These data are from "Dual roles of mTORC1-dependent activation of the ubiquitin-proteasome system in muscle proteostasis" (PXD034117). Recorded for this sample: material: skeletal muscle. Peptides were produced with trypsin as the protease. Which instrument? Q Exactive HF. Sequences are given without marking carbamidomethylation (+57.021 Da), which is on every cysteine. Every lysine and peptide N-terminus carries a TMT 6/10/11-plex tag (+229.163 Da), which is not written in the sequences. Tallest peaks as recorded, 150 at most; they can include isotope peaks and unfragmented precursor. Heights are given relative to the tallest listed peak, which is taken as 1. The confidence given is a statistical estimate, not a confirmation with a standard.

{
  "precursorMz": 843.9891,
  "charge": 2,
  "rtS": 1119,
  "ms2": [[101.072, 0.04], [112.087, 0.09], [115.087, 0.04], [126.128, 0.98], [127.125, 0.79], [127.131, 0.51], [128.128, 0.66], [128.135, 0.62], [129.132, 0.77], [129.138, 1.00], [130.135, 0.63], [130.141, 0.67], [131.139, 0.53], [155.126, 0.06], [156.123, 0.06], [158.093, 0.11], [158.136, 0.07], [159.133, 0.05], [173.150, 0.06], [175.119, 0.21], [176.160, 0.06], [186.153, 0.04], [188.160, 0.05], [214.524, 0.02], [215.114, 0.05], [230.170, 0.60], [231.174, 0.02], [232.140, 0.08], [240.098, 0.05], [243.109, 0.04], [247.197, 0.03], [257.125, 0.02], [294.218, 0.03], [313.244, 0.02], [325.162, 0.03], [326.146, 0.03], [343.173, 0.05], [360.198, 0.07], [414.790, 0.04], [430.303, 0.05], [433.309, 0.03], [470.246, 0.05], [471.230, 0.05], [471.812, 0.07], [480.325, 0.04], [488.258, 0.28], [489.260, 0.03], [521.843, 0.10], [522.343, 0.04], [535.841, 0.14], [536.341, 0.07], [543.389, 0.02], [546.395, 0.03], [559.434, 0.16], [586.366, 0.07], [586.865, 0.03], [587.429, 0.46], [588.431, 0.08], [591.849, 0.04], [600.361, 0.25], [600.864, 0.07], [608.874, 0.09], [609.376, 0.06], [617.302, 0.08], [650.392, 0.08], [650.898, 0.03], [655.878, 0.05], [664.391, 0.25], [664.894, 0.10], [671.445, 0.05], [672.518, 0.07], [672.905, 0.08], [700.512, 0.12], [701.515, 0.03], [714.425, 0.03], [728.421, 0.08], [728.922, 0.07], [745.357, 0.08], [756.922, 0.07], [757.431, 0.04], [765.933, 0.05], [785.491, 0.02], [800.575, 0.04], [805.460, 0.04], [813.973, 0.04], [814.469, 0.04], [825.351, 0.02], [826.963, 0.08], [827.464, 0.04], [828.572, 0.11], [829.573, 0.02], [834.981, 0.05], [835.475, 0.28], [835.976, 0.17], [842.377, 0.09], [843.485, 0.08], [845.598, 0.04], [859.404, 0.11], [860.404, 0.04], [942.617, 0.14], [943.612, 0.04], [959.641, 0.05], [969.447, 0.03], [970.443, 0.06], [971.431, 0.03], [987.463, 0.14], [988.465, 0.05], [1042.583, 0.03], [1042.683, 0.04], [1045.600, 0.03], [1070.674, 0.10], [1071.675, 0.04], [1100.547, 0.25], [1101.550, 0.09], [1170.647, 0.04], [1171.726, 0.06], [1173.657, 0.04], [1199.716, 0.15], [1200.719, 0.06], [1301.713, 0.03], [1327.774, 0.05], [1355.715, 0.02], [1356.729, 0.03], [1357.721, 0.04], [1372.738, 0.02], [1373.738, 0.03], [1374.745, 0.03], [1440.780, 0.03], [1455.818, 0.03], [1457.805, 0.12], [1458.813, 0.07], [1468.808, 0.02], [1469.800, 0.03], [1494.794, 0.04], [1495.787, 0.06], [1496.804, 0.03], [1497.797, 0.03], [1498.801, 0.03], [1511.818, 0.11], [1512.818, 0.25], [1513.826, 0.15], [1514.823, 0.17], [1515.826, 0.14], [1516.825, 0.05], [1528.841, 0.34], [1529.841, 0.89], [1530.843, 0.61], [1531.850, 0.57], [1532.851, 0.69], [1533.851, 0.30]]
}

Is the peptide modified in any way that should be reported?
No, none to report.

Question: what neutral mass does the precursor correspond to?
The m/z less the proton mass (1.00728), all multiplied by 2, is 1685.964 Da.

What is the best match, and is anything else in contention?
KIQNQEQQGR
Conf.: 0.99
Alternatives: n/a

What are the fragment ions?
129.138 = tag reporter; 126.128 = tag reporter; 127.125 = tag reporter; 129.132 = tag reporter; 130.141 = tag reporter; 128.128 = tag reporter; 130.135 = tag reporter; 128.135 = tag reporter; 230.170 = tag ion; 131.139 = tag reporter; 127.131 = tag reporter; 587.429 = b1; 835.475 = precursor-17^2; 488.258 = y4; 1100.547 = y9; 664.391 = b7^2; 600.361 = b6^2; 175.119 = y1; 835.976 = precursor-17^2 13C; 559.434 = a1; 1199.716 = b6; 942.617 = b4; 535.841 = b5^2; 987.463 = y8; 700.512 = b2; 859.404 = y7; 158.093 = y1-17; 828.572 = b3; 1070.674 = b5; 664.894 = b7^2 13C; 1101.550 = y9 13C; 842.377 = y7-17; 112.087 = imm R-17; 617.302 = y5; 745.357 = y6; 588.431 = b1 13C; 728.421 = b8^2; 232.140 = y2; 600.864 = b6^2 13C; 360.198 = y3; 672.518 = a2; 536.341 = b5^2 13C; 728.922 = b8^2 13C; 1171.726 = a6; 1200.719 = b6 13C; 970.443 = y8-17; 471.230 = y4-17; 655.878 = b7-17^2; 470.246 = y4-18; 988.465 = y8 13C; 834.981 = precursor-18^2; 1327.774 = b7; 215.114 = y2-17; 343.173 = y3-17; 1042.683 = a5; 591.849 = b6-17^2; 860.404 = y7 13C; 800.575 = a3; 1071.675 = b5 13C; 101.072 = imm Q; 243.109 = int QN; 489.260 = y4 13C; 701.515 = b2 13C; 969.447 = y8-18; 257.125 = int QQ; 829.573 = b3 13C; 231.174 = tag ion 13C